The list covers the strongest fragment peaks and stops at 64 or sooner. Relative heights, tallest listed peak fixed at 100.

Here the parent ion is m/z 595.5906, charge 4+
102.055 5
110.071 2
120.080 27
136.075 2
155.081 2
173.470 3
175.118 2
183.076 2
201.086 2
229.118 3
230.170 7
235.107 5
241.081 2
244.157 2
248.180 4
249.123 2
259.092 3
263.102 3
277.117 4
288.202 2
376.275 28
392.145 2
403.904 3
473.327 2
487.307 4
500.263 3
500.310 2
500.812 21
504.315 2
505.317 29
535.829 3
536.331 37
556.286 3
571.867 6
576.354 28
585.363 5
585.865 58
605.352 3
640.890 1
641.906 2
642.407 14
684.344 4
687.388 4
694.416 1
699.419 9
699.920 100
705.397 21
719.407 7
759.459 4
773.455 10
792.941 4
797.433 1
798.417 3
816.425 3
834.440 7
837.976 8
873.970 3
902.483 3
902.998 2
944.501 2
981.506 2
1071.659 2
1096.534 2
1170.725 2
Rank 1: [+229.1629]-K[+229.1629]LGAGDAVIDFEEAEK[+229.1629]
Posterior probability: 0.99
Competing matches: -
Molecular formula: C98[13C]12H178N21[15N]3O33; Calculated mass: 2378.3302 Da; Precursor mass error: +1.3 ppm; Explained intensity: 83%; Bonds covered: 10 of 15; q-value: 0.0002; Protein match: ARF GTPase activator-like protein (CTHT_0038820, G0S3T9); Position in protein: 260-275; Stretches of unproven order: K1-D6
Fragment ions:
102.055 5 immonium E
110.071 2 unknown
120.080 27 immonium F
136.075 2 unknown
155.081 2 unknown
173.470 3 unknown
175.118 2 unknown
183.076 2 internal EA-H2O
201.086 2 internal EA
229.118 3 internal ID
230.170 7 intact tag
235.107 5 internal DF-CO
241.081 2 internal EE-H2O
244.157 2 y2-H2O^2+
248.180 4 unknown
249.123 2 internal FE-CO
259.092 3 internal EE
263.102 3 internal DF
277.117 4 internal FE
288.202 2 unknown
376.275 28 y1
392.145 2 internal DFE
403.904 3 unknown
473.327 2 unknown
487.307 4 y2-H2O
500.263 3 unknown
500.310 2 unknown
500.812 21 b6^2+
504.315 2 unknown
505.317 29 y2
535.829 3 unknown
536.331 37 b7^2+
556.286 3 unknown
571.867 6 unknown
576.354 28 y3
585.363 5 unknown
585.865 58 b8^2+
605.352 3 unknown
640.890 1 unknown
641.906 2 unknown
642.407 14 b9^2+
684.344 4 unknown
687.388 4 y4-H2O
694.416 1 unknown
699.419 9 unknown
699.920 100 b10^2+
705.397 21 y4
719.407 7 unknown
759.459 4 unknown
773.455 10 b11^2+
792.941 4 unknown
797.433 1 unknown
798.417 3 unknown
816.425 3 y5-H2O
834.440 7 y5
837.976 8 b12^2+
873.970 3 unknown
902.483 3 unknown
902.998 2 unknown
944.501 2 unknown
981.506 2 y6
1071.659 2 b7
1096.534 2 y7
1170.725 2 b8

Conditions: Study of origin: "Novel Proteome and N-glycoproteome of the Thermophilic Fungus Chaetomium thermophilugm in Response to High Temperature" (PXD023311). The sample is from Thermochaetoides thermophila. Conditions of this sample: strain: CGMCC 3.17990; material: mycelium; medium: CCM medium; time: 3 days growth; temperature: 30, 50 and 55 °C mixed in one TMT set; fraction: 10. Proteolytic enzyme: trypsin. The mass spectrometer used was Q Exactive Plus, with HCD as the fragmentation method.